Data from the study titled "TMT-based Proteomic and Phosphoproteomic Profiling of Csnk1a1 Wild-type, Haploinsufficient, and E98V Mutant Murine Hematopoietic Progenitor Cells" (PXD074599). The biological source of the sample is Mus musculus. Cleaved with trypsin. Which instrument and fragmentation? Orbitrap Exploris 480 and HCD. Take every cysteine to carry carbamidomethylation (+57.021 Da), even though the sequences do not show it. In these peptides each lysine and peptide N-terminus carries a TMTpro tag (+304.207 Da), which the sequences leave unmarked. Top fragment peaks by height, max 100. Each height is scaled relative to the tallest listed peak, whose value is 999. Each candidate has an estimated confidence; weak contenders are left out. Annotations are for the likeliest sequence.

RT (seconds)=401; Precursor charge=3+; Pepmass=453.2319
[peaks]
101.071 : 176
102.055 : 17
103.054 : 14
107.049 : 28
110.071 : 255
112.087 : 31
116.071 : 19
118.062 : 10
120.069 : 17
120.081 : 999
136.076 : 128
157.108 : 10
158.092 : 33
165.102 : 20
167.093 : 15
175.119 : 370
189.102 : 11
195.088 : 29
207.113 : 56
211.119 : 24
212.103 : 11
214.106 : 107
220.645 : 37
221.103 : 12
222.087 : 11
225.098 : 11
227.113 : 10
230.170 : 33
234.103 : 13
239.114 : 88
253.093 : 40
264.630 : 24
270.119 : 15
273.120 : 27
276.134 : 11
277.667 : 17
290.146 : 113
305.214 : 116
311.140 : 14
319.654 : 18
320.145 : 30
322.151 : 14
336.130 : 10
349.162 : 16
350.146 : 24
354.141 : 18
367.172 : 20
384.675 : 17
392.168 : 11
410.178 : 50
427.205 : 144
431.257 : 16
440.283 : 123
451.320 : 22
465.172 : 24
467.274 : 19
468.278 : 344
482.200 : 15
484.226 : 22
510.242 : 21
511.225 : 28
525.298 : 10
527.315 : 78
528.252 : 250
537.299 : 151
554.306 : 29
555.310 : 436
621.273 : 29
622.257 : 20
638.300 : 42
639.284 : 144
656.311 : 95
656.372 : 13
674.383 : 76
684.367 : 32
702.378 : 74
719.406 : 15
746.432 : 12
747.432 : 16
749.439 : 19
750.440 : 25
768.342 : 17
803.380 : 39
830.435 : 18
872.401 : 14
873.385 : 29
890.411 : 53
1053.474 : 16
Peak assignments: 175.119: y1 +R | 290.146: y2 +D | 427.205: y3 +H | 214.106: y3²⁺ | 528.252: y4 +T | 264.630: y4²⁺ | 656.311: y5 +Q | 803.380: y6 +F | 890.411: y7 +S | 468.278: b1 +Y | 555.310: b2 +S | 702.378: b3 +F | 830.435: b4 +Q | 157.108: y1-H2O | 158.092: y1-NH3 | 273.120: y2-NH3 | 410.178: y3-NH3 | 510.242: y4-H2O | 511.225: y4-NH3 | 638.300: y5-H2O | 639.284: y5-NH3 | 319.654: y5-H2O²⁺ | 320.145: y5-NH3²⁺ | 872.401: y7-H2O | 873.385: y7-NH3 | 537.299: b2-H2O | 684.367: b3-H2O | 440.283: a1 | 527.315: a2 | 674.383: a3 | 211.119: TH-CO internal | 221.103: TH-H2O internal | 225.098: HD-CO internal | 239.114: TH internal | 253.093: HD internal | 276.134: FQ internal | 336.130: THD-H2O internal | 349.162: QTH-H2O internal | 354.141: THD internal | 367.172: QTH internal | 482.200: QTHD internal | 101.071: imm Q | 110.071: imm H | 112.087: imm R-NH3 | 120.081: imm F | 136.076: imm Y | 305.214: tag ion
Best hit: YSFQTHDR
Reliability: very strong
Other possibilities: none found
Calculated mass: 1356.6747 Da | Mass error: -0.6 ppm | Matched intensity: 86% | Bonds covered: 7 of 7 | Protein's organism: Mus musculus | Order taken from the database: none